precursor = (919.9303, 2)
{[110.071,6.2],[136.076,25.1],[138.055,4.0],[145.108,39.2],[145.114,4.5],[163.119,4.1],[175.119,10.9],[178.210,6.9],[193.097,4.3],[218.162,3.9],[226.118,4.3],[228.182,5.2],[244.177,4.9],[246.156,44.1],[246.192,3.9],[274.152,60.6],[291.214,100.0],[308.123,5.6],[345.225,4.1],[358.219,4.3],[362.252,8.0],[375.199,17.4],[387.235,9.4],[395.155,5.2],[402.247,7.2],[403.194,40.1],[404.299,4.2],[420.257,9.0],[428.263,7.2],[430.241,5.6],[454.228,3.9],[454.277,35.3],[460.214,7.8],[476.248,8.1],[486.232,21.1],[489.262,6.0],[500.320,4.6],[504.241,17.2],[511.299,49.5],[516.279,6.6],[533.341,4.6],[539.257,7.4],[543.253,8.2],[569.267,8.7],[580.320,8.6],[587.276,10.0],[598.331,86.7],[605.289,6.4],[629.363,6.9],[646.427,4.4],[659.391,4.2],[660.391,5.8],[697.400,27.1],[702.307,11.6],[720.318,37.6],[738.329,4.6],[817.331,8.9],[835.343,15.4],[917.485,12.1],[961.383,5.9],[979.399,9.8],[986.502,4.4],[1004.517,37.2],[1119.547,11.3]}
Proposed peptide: (itraq4)-EETTDN(deam)SGYVSGYK(itraq4)
Reliability: near certain, 99%
Other contenders: none in contention
Modifications: an iTRAQ 4-plex tag on the N-terminus, deamidation on N6 and an iTRAQ 4-plex tag on K14
Molecular formula: C73[13C]6H119N17[15N]2O31
Monoisotopic mass: 1837.8461 Da
Precursor error: -0.0 ppm
Matched intensity: 78%
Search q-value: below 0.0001
Protein: Tubulin polymerization-promoting protein family member 2 (Tppp2, Q0P5Y3)
Position in protein: 147-160
Taxon: Mus musculus
Residues whose order the peaks leave open: none
Assigned peaks:
136.076,Y immonium
145.108,intact tag
246.156,a1
274.152,b1
291.214,y1
308.123,internal-SGY
375.199,a2
403.194,b2
454.277,y2
476.248,a3
486.232,b3-H2O
504.241,b3
511.299,y3
580.320,y4-H2O
587.276,b4-H2O
598.331,y4
605.289,b4
697.400,y5
702.307,b5-H2O
720.318,b5
817.331,b6-H2O
835.343,b6
917.485,y7
961.383,b8-H2O
979.399,b8
986.502,y8-H2O
1004.517,y8
1119.547,y9

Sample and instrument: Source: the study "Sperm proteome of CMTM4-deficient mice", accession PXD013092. The sample material stems from Mus musculus. Recorded for this sample: material: sperm; itraq mix: Cmtm4 knockout and wild type. The proteins had been digested by trypsin. Instrument | Q Exactive.